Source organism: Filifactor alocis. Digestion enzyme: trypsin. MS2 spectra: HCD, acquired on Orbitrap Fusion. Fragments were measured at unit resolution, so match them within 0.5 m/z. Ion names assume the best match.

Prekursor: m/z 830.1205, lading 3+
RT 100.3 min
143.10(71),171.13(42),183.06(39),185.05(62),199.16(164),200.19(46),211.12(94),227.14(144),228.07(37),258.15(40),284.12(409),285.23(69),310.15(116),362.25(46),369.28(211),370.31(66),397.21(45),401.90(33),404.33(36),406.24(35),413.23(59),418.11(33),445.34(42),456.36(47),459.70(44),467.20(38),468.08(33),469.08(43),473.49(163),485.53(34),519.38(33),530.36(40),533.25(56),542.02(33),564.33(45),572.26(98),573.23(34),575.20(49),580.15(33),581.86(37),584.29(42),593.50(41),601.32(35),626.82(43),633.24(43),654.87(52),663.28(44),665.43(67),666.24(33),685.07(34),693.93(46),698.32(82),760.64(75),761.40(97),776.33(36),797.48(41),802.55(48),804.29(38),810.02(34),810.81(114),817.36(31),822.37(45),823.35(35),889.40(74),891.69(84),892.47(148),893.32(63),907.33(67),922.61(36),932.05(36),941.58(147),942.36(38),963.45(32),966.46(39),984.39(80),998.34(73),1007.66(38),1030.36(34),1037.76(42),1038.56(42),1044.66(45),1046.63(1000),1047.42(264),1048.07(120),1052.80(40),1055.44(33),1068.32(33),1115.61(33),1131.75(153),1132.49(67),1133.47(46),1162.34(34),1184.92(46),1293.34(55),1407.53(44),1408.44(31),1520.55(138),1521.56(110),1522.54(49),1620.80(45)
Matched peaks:
mz,ion
199.16,a2+
227.14,b2+
284.12,b3+
369.28,a4+
397.21,b4+
533.25,y4+
698.32,y18+++
761.40,y6+
810.81,y14++
889.40,y7+
891.69,y15++
941.58,y16++
1046.63,y18++
1131.75,y20++
1132.49,y10+
1133.47,y10+ M+1
1407.53,y12+
1408.44,y12+ M+1
1520.55,y13+
1521.56,y13+ M+1
Plausible peptides:
#1 ILGIPLVYVLN(deam)C(cam)SGVKLDEQEK [highly likely, 85%]
Modifications: deamidation on N11 and carbamidomethylation on C12 | Formula: C112H186N26O35S | Intensity explained: 43% | Cleavages seen: 12 of 21 | From protein: Glutaconyl-CoA decarboxylase subunit alpha (gcdA, D6GTN3) | Residues: 138-159 | Protein's organism: Filifactor alocis | Stretches of unproven order: P5-L6, N11-C12, S13-V15, L17-D18, E19-K22